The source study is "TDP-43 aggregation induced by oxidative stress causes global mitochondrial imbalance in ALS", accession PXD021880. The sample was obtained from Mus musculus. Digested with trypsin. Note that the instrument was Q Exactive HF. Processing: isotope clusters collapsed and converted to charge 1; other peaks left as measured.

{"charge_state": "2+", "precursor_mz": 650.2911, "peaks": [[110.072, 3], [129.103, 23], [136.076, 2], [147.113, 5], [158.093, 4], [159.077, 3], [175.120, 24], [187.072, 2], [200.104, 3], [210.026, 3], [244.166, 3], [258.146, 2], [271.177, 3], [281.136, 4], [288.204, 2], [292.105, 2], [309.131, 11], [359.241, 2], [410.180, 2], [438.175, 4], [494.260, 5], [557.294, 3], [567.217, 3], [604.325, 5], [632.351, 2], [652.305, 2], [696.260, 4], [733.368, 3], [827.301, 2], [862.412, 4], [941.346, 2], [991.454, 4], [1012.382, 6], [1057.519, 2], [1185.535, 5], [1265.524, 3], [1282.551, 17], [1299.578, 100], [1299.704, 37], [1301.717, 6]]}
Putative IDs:
1. NH(cam)EEEMNALR, probability 90%
Elemental formula: C51H82N18O20S
Monoisotopic mass: 1298.5673 Da
Share of listed intensity explained: 62%
Cleavages seen: 9 of 9
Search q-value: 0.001
Order not shown by the fragments: none
Fragment assignments: 1299.578 precursor | 175.120 y1 | 309.131 b2 | 1012.382 b8 | 1185.535 y9 | 604.325 y5 | 991.454 y8 | 281.136 a2 | 862.412 y7 | 696.260 b5 | 158.093 y1-17 | 438.175 b3 | 271.177 y2-17 | 733.368 y6 | 567.217 b4 | 110.072 Imm-H | 941.346 b7 | 359.241 y3 | 827.301 b6 | 410.180 a3 | 288.204 y2 | 292.105 b2-17